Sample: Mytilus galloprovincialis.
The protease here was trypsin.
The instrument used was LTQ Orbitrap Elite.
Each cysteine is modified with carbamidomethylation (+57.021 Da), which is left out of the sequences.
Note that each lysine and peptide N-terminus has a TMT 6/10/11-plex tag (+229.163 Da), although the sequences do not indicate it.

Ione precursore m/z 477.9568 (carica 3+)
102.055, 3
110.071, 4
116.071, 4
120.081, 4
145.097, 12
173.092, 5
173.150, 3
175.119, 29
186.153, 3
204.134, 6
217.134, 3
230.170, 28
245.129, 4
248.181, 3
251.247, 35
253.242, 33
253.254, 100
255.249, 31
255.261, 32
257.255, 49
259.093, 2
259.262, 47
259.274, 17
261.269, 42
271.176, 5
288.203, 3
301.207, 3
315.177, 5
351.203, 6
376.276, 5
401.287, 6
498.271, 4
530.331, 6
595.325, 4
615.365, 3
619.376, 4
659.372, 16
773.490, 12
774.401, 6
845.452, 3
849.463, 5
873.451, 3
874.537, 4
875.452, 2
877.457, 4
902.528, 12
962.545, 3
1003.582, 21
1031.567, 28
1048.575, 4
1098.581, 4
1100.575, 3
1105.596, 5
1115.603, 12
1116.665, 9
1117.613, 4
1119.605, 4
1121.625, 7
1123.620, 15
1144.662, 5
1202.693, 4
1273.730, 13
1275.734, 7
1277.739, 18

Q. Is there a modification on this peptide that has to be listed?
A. The answer is no.

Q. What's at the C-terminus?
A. R, arginine.

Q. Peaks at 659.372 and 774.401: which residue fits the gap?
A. Observed difference: 115.029. Matching residue: aspartate (D). Residue mass: 115.027.

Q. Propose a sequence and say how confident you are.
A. AKDEELLR
Match confidence: firm, 99%

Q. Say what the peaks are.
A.
175.119: y(1)
230.170: tag ion
1031.567: b(5)
1003.582: a(5)
659.372: y(5)
773.490: b(3)
902.528: b(4)
1116.665: a(6)
401.287: y(3)
774.401: y(6)
530.331: y(4)
1144.662: b(6)
271.176: y(2)-NH3
874.537: a(4)
102.055: imm E
288.203: y(2)
301.207: b(1)

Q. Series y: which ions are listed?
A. y1, y2, y3, y4, y5 and y6.

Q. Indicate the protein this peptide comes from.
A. Eukaryotic translation initiation factor 3 subunit A (MGAL_10B047468, A0A8B6EYI6), residues 813 to 820.

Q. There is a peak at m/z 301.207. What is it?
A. m/z 301.207 is identified as b(1), representing the first residue (A), charge 1+.